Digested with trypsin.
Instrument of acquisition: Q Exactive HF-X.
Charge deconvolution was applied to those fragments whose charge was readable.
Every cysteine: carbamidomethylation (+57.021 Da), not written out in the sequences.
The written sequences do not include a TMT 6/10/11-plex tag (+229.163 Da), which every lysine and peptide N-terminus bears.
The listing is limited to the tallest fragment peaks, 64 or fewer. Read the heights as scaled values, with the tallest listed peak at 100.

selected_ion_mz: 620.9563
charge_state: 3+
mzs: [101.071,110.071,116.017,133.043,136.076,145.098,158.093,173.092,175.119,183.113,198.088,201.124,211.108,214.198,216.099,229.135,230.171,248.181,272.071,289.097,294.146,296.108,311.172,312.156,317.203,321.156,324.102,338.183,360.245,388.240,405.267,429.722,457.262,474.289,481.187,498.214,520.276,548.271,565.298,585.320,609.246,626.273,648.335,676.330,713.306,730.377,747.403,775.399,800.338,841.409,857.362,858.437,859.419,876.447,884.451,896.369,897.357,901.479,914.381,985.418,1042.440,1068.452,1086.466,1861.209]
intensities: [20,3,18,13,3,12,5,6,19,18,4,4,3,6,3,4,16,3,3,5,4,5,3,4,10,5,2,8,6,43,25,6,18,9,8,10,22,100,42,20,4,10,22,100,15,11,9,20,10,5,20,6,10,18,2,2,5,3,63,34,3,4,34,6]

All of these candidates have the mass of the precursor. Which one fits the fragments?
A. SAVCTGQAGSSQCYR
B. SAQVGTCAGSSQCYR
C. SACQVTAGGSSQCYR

The answer is C.

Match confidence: 0.99
Assignments: 101.071 = immonium Q, 133.043 = immonium C(cam), 136.076 = immonium Y, 145.098 = internal-TA-28, 158.093 = y1-17, 173.092 = internal-TA, 175.119 = y1, 183.113 = internal-VT-18, 198.088 = internal-SQ-18, 201.124 = internal-VT, 216.099 = internal-SQ, 230.171 = intact tag, 289.097 = internal-CQ, 296.108 = internal-CY-28, 317.203 = b1, 321.156 = y2-17, 324.102 = internal-CY, 338.183 = y2, 360.245 = a2, 388.240 = b2, 481.187 = y3-17, 498.214 = y3, 520.276 = a3, 548.271 = b3, 609.246 = y4-17, 626.273 = y4, 648.335 = a4, 676.330 = b4, 713.306 = y5, 747.403 = a5, 775.399 = b5, 800.338 = y6, 857.362 = y7, 858.437 = b6-18, 859.419 = b6-17, 876.447 = b6, 896.369 = y8-18, 897.357 = y8-17, 914.381 = y8, 985.418 = y9, 1068.452 = y10-18, 1086.466 = y10